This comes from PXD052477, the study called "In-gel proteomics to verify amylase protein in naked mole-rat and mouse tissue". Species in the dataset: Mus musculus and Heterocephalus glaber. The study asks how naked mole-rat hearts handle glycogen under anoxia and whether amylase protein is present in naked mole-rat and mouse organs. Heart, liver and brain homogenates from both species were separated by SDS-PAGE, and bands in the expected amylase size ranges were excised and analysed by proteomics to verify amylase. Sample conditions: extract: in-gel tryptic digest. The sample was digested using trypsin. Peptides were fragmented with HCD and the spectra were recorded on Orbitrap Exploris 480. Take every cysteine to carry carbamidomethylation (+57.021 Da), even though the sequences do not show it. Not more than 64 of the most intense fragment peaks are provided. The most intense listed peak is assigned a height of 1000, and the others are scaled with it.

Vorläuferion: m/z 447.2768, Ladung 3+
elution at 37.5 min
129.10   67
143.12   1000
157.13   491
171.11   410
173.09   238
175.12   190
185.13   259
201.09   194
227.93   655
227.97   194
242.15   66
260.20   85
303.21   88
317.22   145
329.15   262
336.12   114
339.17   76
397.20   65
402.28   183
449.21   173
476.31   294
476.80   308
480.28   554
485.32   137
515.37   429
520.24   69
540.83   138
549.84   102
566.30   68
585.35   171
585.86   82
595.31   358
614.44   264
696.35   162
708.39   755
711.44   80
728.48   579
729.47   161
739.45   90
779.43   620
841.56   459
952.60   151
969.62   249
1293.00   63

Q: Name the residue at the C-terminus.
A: Arginine, symbol R.

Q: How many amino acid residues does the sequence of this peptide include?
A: A total of 12 residues.

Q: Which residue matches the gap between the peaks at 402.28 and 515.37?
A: A difference of 113.09 is observed; it matches leucine or isoleucine (L/I), residue mass 113.08.

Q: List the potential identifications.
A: AVAEQLNVLVKR
Assignment confidence: 90%
Next best: none found

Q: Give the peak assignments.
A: a(2) = 143.12, b(2) = 171.11, internal AE-CO = 173.09, y(1) = 175.12, internal AE = 201.09, b(3) = 242.15, y(2) = 303.21, internal AEQ = 329.15, y(3) = 402.28, y(8)-NH3++ = 476.80, y(8)++ = 485.32, y(4) = 515.37, y(9)-H2O++ = 540.83, y(9)++ = 549.84, y(10)++ = 585.35, b(6)-NH3 = 595.31, y(5) = 614.44, y(6) = 728.48, y(7) = 841.56, y(8)-NH3 = 952.60, y(8) = 969.62
Probably co-isolated: LALDYGIK [z=2] - b(2) = 185.13, y(2) = 260.20, y(3) = 317.22, y(4) = 480.28, y(6) = 708.39, y(7) = 779.43